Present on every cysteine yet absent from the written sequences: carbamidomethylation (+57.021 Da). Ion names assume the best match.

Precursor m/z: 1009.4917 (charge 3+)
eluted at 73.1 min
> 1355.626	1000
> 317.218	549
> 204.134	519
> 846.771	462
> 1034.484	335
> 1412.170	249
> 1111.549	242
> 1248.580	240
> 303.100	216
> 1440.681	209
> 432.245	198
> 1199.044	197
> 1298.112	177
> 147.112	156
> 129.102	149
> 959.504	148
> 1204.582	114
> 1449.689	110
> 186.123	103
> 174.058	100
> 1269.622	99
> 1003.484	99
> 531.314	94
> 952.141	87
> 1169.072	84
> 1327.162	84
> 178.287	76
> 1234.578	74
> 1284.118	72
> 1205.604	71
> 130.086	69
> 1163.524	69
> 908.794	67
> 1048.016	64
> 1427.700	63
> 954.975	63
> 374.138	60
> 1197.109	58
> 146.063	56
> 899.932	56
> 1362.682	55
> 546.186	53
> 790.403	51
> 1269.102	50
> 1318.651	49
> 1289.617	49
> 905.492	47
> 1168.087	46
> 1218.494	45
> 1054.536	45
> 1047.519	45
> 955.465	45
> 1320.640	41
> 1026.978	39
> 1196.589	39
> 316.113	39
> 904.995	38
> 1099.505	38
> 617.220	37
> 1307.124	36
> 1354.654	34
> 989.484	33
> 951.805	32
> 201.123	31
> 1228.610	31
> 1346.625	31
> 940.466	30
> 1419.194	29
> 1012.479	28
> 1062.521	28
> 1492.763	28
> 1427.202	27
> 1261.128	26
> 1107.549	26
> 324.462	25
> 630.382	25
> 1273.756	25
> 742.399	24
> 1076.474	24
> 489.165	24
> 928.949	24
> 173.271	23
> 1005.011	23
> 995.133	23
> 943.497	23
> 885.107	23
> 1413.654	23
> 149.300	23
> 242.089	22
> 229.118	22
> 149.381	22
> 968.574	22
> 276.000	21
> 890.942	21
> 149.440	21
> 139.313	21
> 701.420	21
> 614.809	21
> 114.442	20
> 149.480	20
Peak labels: b25²⁺ = 1355.626, y3 = 317.218, y2 = 204.134, b19²⁺ = 1034.484, b26²⁺ = 1412.170, b23²⁺ = 1248.580, b2 = 303.100, b27²⁺ = 1440.681, y4 = 432.245, b22²⁺ = 1199.044, b24²⁺ = 1298.112, y1 = 147.112, y1-H2O = 129.102, y9 = 959.504, y2-H2O = 186.123, b1 = 174.058, precursor-H2O³⁺ = 1003.484, y5 = 531.314, y27³⁺+i = 952.141, y25²⁺ = 1327.162, y1-NH3 = 130.086, b21²⁺ = 1163.524, y26³⁺ = 908.794, y27²⁺+i = 1427.700, b3 = 374.138, y22-NH3²⁺ = 1197.109, a1 = 146.063, b16²⁺ = 899.932, y26²⁺ = 1362.682, b5 = 546.186, y25-NH3²⁺ = 1318.651, y17²⁺+i = 905.492, b11 = 1218.494, int. EAD = 316.113, y17²⁺ = 904.995, b6 = 617.220, y27³⁺ = 951.805, int. DL-CO = 201.123, y12 = 1228.610, b25-H2O²⁺ = 1346.625, y27²⁺ = 1427.202, y24-NH3²⁺ = 1261.128, y6 = 630.382, b4 = 489.165, y25³⁺ = 885.107, int. DL = 229.118, y7 = 701.420, y12²⁺ = 614.809
Proposed peptides: {"[+42.0106]-MEADGAGEQMRPLLTRGPDEEAVVDLGK": "confident"}
PTMs: acetylation on the N-terminus
Molecular formula: C126H208N36O46S2
Calculated monoisotopic mass: 3025.4485 Da
Organism: Homo sapiens

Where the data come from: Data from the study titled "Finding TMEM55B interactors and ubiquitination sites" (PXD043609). Organism(s): Homo sapiens. Sample conditions: strain: U2OS; material: cells; genotype: overexpression of TMEM55B-GFP; extract: GFP immunoprecipitation, gel bands. Protein cleavage by trypsin. Recorded with HCD fragmentation (instrument: Orbitrap Fusion Lumos).